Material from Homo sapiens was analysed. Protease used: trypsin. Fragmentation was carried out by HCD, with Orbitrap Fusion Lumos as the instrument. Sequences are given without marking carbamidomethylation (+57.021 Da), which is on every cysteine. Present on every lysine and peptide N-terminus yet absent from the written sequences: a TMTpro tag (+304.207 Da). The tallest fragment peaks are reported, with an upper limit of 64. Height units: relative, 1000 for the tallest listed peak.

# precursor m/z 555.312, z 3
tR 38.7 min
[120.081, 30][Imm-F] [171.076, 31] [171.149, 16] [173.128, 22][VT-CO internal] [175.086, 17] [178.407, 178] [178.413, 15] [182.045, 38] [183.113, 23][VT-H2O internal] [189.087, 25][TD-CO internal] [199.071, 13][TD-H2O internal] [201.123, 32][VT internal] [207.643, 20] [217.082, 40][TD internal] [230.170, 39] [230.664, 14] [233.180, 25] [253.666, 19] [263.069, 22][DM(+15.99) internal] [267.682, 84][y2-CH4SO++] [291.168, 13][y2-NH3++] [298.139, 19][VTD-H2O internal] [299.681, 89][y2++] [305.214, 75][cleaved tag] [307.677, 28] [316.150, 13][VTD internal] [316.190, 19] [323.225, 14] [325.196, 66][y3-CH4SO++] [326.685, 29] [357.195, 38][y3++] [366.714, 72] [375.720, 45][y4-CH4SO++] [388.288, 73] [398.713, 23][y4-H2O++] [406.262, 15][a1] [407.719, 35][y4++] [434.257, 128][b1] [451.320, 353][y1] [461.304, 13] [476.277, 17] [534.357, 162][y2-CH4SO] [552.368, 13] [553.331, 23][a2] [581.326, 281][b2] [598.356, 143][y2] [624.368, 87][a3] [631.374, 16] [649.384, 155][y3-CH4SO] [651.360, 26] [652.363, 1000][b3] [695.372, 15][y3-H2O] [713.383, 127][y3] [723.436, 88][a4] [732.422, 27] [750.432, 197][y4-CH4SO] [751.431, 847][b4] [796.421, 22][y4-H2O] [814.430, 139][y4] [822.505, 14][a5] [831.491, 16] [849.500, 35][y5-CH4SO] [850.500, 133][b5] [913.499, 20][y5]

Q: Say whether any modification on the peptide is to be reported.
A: The answer is yes: oxidation on M8.

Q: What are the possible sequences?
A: EFAVVTDM(+15.99)K
Estimated confidence: firm, 99%

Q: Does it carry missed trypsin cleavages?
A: None present.

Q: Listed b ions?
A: b1, b2, b3, b4 and b5.

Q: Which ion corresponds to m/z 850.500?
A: For m/z 850.500, the assignment is b5: the first 5 residues (EFAVV), charge 1+.

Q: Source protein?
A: Ankyrin repeat domain-containing protein 10 (ANKRD10, Q9NXR5), residues 257 to 265.